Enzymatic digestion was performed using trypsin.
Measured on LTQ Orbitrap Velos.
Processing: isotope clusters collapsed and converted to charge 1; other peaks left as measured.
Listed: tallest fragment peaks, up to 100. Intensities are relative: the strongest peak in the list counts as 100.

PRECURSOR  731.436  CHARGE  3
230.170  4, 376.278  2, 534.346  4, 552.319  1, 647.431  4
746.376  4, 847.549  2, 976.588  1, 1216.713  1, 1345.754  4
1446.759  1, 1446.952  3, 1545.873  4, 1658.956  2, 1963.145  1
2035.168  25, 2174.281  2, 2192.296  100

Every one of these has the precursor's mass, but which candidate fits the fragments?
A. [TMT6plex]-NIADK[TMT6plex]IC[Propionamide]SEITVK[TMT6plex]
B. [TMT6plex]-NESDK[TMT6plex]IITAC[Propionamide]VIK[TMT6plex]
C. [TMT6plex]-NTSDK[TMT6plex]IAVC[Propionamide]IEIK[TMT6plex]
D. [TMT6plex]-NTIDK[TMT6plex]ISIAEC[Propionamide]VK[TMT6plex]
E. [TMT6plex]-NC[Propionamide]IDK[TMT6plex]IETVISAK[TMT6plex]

Option E.

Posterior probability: 0.99
Labelled peaks:
2192.296	precursor
534.346	y3
230.170	tag ion
647.431	y4
1345.754	b7
1545.873	b9
746.376	b4
1658.956	b10
847.549	y6
376.278	y1
1216.713	b6
552.319	b5 2+
976.588	y7